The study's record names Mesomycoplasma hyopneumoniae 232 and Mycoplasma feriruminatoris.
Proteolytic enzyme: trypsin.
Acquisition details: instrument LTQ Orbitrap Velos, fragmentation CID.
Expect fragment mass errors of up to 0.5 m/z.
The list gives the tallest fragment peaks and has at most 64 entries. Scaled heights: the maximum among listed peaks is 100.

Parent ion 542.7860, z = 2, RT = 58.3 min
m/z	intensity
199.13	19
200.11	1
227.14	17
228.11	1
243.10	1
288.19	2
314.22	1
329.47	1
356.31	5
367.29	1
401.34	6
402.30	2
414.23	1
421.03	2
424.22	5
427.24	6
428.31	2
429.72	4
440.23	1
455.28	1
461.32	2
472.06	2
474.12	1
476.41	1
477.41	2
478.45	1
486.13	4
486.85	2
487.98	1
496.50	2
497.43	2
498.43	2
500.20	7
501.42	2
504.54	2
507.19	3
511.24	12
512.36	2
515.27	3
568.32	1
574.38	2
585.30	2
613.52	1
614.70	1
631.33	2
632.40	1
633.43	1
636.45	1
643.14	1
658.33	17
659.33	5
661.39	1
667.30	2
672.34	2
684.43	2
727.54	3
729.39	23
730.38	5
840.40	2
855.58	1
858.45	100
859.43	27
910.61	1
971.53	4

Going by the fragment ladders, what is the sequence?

The precursor ion (m/z 542.7860, charge 2+) has a neutral mass of 1083.557 Da.

Start at 19.018 (water plus a proton) and follow the y series from the C-terminus:
y? 424.22: +405.20 = a stretch of undetermined residues
y? 511.24: +87.02 = S
y? 658.33: +147.09 = F
y? 729.39: +71.06 = A
y? 858.45: +129.06 = E
y? 971.53: +113.08 = L/I
Subtracting the last y ion from MH+: 113.03 = L/I

Take a proton (1.007) as the start and read the b series from the N-terminus:
b2 227.14: +226.13 = a gap, perhaps E + P, or L/I + L/I
b3 356.31: +129.17 = E
b4 427.24: +70.93 = A
b5 574.38: +147.14 = F

These steps get as far as LLEAFS(405.20 Da), leaving the gaps open. Read L as L or I.

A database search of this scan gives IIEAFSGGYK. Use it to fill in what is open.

GGYK weighs 405.201, for the gap of 405.20.
The whole peptide comes to 1083.560 Da, against 1083.557 measured.

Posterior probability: 0.99
Peak labels: 858.45 -> y8; 859.43 -> y8 iso1; 729.39 -> y7; 199.13 -> a2; 227.14 -> b2; 658.33 -> y6; 511.24 -> y5; 427.24 -> b4; 730.38 -> y7 iso1; 356.31 -> b3; 659.33 -> y6 iso1; 424.22 -> y4; 971.53 -> y9; 429.72 -> y8++; 574.38 -> b5; 512.36 -> y5 iso1; 840.40 -> y8-H2O; 428.31 -> b4 iso1